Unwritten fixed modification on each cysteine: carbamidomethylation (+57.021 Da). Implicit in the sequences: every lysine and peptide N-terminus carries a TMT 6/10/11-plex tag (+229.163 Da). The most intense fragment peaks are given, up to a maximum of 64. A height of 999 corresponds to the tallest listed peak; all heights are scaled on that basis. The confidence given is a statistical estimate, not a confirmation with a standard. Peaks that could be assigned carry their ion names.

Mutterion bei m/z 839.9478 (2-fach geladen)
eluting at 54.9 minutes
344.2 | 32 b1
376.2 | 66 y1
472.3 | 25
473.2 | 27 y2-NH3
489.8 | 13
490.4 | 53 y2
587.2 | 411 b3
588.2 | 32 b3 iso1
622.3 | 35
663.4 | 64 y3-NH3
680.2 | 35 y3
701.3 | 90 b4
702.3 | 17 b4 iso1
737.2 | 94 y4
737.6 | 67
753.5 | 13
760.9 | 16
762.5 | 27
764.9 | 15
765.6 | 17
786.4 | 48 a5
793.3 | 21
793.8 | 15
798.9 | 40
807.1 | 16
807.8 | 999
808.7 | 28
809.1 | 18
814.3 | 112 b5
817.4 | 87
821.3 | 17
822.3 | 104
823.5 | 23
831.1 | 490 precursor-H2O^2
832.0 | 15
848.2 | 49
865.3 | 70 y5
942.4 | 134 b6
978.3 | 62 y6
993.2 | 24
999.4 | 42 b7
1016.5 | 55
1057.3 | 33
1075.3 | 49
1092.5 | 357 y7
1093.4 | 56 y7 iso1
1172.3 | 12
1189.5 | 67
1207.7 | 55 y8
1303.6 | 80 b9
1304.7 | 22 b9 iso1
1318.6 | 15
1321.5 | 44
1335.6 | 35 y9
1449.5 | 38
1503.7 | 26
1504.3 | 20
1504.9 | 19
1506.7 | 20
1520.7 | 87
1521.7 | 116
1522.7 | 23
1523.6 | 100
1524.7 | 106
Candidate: NQDNLQGW[+3.9949]NK - fairly confident
Modifications: oxidation to kynurenine on W8; Elemental formula: C66[13C]8H117N19[15N]2O23; Calculated mass: 1677.8840 Da; Precursor mass error: -1.8 ppm; Bonds covered: 9 of 9; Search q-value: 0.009; Protein match: UMP-CMP kinase (Cmpk1, Q9DBP5); Position in protein: 97-106; Species: Mus musculus; Measured neutral mass: 1677.881 Da; Order taken from the database: none

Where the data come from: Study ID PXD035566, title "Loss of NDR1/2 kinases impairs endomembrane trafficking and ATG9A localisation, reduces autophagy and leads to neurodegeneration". The sample originates from Mus musculus. Sample conditions: strain: C57BL/6J background; material: hippocampus; time: postnatal day 20; extract: total proteome (phospho-enrichment flow-through), high-pH reversed-phase fraction; tmt mix: 5 control and 5 Ndr1/2 double knockout hippocampi; fraction: high-pH fraction 4. Cleavage enzyme: trypsin. Acquisition: CID on Orbitrap Eclipse. Low-resolution MS/MS; allow 0.5 m/z on fragment masses.